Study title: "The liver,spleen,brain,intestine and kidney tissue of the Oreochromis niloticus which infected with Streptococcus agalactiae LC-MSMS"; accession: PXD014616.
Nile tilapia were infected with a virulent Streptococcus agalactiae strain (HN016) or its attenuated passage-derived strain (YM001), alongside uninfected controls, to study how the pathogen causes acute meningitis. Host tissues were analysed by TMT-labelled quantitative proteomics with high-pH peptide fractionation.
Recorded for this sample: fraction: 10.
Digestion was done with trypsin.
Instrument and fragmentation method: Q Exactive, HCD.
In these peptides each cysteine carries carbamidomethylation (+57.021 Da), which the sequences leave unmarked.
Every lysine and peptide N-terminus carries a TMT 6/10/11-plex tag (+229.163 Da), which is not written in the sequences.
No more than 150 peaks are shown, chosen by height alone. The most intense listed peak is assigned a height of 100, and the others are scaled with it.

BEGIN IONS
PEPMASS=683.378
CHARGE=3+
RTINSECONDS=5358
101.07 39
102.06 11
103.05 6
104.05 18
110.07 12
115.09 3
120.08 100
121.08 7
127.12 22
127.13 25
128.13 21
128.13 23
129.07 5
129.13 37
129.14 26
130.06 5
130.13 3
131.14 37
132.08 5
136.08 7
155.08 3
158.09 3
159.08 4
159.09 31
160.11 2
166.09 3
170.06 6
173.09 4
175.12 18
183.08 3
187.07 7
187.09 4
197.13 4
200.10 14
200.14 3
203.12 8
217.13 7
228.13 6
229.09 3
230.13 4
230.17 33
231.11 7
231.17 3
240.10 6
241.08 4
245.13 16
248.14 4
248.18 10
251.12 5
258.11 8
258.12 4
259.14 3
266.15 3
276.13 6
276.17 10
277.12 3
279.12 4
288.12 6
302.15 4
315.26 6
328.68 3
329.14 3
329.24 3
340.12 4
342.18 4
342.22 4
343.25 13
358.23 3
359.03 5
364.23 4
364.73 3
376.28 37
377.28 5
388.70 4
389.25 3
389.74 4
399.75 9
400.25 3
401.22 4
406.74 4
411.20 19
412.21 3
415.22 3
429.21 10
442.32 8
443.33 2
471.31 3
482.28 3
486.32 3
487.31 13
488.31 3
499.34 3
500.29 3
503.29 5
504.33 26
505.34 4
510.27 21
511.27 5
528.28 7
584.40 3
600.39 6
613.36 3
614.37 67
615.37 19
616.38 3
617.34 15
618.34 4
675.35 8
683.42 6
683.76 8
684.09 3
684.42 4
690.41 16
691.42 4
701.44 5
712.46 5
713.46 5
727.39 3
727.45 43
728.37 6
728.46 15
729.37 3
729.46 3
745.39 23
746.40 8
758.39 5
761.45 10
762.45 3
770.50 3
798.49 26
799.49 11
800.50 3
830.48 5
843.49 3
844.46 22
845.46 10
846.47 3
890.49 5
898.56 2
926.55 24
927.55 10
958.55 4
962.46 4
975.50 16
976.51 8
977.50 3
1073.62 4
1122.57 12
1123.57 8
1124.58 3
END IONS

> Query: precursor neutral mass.
First m/z − 1.00728, then × 3: 2047.112 Da.

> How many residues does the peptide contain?
The peptide has 16 residues.

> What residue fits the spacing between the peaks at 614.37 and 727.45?
Observed 113.08, residue mass 113.08, matched to leucine or isoleucine (L/I).

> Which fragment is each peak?
y1 +R 175.12
y2 +T 276.17
y3 +L 389.25
y4 +N 503.29
y5 +N 617.34
y6 +Q 745.39
y7 +V 844.46
y8 +M 975.50
y9 +F 1122.57
b1 +I 343.25
b2 +V 442.32
b3 +G 499.34
b4 +D 614.37
b5 +L 727.45
b6 +A 798.49
b7 +Q 926.55
b8 +F 1073.62
y1-NH3 158.09
y2-NH3 259.14
y6-H2O 727.39
y6-NH3 728.37
a1 315.26
a6 770.50
internal-AQ 200.10
internal-VQ-CO 200.14
internal-VQ 228.13
internal-NN 229.09
internal-QF-CO 248.14
internal-FM-CO 251.12
internal-QF 276.13
internal-FM 279.12
internal-VQN 342.18
imm(Q) 101.07
imm(M) 104.05
imm(F) 120.08
intact tag 230.17
tag reporter 127.12
tag reporter 127.13
tag reporter 128.13
tag reporter 128.13
tag reporter 129.13
tag reporter 129.14
tag reporter 130.13
tag reporter 131.14
imm(F) 13C 121.08
intact tag 13C 231.17
b2 13C 443.33
b4 13C 615.37
b4 13C2 616.38
y5 13C 618.34
b5 13C 728.46
y6-NH3 13C 729.37
b5 13C2 729.46
y6 13C 746.40
b6 13C 799.49
b6 13C2 800.50
y7 13C 845.46
y7 13C2 846.47
b7 13C 927.55
y8 13C 976.51
y8 13C2 977.50
y9 13C 1123.57
y9 13C2 1124.58

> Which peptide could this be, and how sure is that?
IVGDLAQFMVQNNLTR (high)

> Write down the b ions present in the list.
b1, b2, b3, b4, b5, b6, b7 and b8.

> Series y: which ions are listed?
y1, y2, y3, y4, y5, y6, y7, y8 and y9.

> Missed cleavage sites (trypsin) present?
The peptide contains none.